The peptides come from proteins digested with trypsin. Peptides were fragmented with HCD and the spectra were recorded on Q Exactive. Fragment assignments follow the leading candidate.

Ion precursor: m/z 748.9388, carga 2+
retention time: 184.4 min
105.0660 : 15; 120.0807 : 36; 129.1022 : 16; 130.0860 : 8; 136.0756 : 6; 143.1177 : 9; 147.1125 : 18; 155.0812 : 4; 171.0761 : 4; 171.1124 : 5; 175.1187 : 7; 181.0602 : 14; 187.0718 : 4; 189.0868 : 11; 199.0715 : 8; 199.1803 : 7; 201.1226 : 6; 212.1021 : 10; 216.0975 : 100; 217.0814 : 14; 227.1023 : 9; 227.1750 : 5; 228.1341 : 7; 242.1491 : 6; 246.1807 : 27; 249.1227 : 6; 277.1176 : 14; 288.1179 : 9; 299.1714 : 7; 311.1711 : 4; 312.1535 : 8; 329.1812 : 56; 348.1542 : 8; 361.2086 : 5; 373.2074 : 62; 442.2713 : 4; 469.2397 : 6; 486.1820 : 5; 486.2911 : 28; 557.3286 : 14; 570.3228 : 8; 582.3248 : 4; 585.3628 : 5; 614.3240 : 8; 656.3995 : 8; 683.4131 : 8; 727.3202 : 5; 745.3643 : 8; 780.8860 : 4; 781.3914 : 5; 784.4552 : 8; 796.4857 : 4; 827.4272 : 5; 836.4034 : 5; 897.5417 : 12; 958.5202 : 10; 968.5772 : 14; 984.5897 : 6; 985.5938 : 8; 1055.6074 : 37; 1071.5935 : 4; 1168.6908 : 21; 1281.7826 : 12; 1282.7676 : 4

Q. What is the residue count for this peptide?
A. Number of residues: 14.

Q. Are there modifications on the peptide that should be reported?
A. None.

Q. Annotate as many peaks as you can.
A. 147.1125: y1 +K, 373.2074: y3 +PE, 486.2911: y4 +L, 585.3628: y5 +V, 656.3995: y6 +A, 784.4552: y7 +Q, 897.5417: y8 +I, 968.5772: y9 +A, 1055.6074: y10 +S, 1168.6908: y11 +L, 1281.7826: y12 +L, 216.0975: b2 +SQ, 329.1812: b3 +L, 129.1022: y1-H2O, 130.0860: y1-NH3, 199.0715: b2-NH3, 311.1711: b3-H2O, 312.1535: b3-NH3, 582.3248: b6-H2O, 143.1177: internal AV-CO, 171.1124: internal AV, 199.1803: internal LL-CO, 201.1226: internal LS, 227.1023: internal PE, 227.1750: internal LL, 242.1491: internal QL, 299.1714: internal QAV

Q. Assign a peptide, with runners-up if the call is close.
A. SQLLSAIQAVLPEK (99%)

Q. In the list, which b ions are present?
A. b2 and b3.

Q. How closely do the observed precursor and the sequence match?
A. The m/z should be 748.9378 in theory, so the error is +1.4 ppm.

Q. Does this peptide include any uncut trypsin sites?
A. No.

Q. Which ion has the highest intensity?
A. m/z 216.0975 is due to b2, that is, the first 2 residues (SQ), charge 1+.